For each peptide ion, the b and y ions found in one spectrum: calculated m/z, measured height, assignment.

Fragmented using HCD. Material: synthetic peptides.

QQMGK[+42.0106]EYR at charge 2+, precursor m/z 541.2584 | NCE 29
175.119  1400 = y1; 257.124  1100 = b2; 319.169  200 = y4(2+); 338.182  4099 = y2; 347.680  500 = y5(2+); 388.165  300 = b3; 413.200  2200 = y6(2+); 445.186  800 = b4
467.225  4399 = y3; 637.330  1700 = y4; 694.352  10000 = y5; 825.392  9102 = y6; 953.451  500 = y7

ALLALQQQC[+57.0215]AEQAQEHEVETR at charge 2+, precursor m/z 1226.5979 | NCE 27
175.119  100 = y1; 276.167  300 = y2; 298.213  200 = b3; 369.250  400 = b4; 405.209  300 = y3; 482.334  200 = b5; 504.278  200 = y4; 610.392  100 = b6
633.320  200 = y5; 738.451  100 = b7; 770.379  400 = y6; 899.422  200 = y7; 1027.480  200 = y8; 1042.477  200 = y17(2+); 1077.995  300 = y18(2+); 1098.517  300 = y9
1134.537  200 = y19(2+); 1226.576  10000 = y10; 1355.619  200 = y11; 1426.656  200 = y12; 1586.686  300 = y13; 1714.745  200 = y14; 1842.803  200 = y15

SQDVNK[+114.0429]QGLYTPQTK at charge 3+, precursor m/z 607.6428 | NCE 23
147.113  400 = y1; 216.098  3999 = b2; 331.125  1600 = b3; 369.195  700 = y6(2+); 393.691  500 = b6(2+); 425.737  600 = y7(2+); 430.193  1300 = b4; 457.720  1200 = b7(2+)
473.272  3601 = y4; 486.231  900 = b8(2+); 518.277  700 = y9(2+); 542.773  1300 = b9(2+); 544.236  700 = b5; 574.320  3799 = y5; 639.346  1300 = y10(2+); 696.367  2200 = y11(2+)
737.383  9199 = y6; 745.902  1801 = y12(2+); 786.374  1200 = b6; 803.415  10000 = y13(2+); 850.467  1400 = y7; 907.488  5298 = y8; 914.433  600 = b7; 971.454  900 = b8
1035.547  800 = y9; 1084.538  900 = b9

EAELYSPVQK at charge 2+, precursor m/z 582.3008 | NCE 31
147.113  2100 = y1; 201.087  2600 = b2; 275.171  2600 = y2; 330.130  3799 = b3; 374.240  400 = y3; 443.214  300 = b4; 471.293  7500 = y4; 558.325  8599 = y5
721.388  10000 = y6; 834.472  3201 = y7; 963.515  2300 = y8

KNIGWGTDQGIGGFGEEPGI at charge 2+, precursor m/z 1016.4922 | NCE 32
132.102  100 = y1; 189.123  1400 = y2; 243.145  200 = b2; 286.176  10000 = y3; 356.229  400 = b3; 413.251  100 = b4; 415.219  300 = y4; 599.330  600 = b5
656.352  100 = b6; 757.399  200 = b7; 862.394  100 = y9; 872.426  500 = b8; 1000.485  300 = b9; 1057.506  200 = b10; 1170.590  600 = b11; 1227.612  100 = b12
1284.633  100 = b13